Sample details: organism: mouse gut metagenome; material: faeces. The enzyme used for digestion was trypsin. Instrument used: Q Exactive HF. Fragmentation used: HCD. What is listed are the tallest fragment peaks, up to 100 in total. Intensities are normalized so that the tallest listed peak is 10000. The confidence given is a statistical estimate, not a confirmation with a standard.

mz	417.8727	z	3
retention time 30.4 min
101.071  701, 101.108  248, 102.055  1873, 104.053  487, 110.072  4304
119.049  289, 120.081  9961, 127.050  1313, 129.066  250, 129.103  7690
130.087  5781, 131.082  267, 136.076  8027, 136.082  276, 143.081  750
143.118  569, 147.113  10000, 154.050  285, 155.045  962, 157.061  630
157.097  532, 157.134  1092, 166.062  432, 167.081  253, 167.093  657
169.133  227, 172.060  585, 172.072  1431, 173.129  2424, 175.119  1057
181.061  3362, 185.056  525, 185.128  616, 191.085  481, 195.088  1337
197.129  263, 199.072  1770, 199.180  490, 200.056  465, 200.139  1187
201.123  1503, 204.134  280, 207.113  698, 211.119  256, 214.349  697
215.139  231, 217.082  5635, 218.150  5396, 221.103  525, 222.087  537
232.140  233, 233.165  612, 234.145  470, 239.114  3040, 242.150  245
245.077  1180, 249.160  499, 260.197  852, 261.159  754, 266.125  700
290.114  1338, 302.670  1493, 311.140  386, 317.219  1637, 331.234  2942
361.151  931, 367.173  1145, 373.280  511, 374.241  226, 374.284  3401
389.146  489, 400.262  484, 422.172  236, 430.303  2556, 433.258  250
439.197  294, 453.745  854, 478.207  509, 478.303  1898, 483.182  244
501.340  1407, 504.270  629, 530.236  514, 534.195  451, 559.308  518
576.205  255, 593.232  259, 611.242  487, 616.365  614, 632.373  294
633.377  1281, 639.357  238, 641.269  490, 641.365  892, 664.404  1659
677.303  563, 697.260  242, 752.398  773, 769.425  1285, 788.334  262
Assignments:
mz,ion
147.113,y1 +K
218.150,y2 +A
331.234,y3 +L
478.303,y4 +F
641.365,y5 +Y
769.425,y6 +Q
453.745,y7++ +H
504.270,y8++ +T
245.077,b2 +DE
483.182,b4 +TH
611.242,b5 +Q
129.103,y1-H2O
130.087,y1-NH3
200.139,y2-H2O
201.123,y2-NH3
752.398,y6-NH3
593.232,b5-H2O
217.082,a2
157.134,internal-LA-CO
185.128,internal-LA
211.119,internal-TH-CO
221.103,internal-TH-H2O
233.165,internal-FL-CO
239.114,internal-TH
261.159,internal-FL
266.125,internal-HQ
311.140,internal-YF
367.173,internal-THQ
439.197,internal-QYF
530.236,internal-THQY
101.071,imm Q
101.108,imm K
102.055,imm E
110.072,imm H
120.081,imm F
136.076,imm Y
Call: DETHQYFLAK, probability 0.99
Mods: none | Monoisotopic mass: 1250.5932 Da | Precursor error: +2.5 ppm | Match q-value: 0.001 | Residues the ladder does not order: D1-E2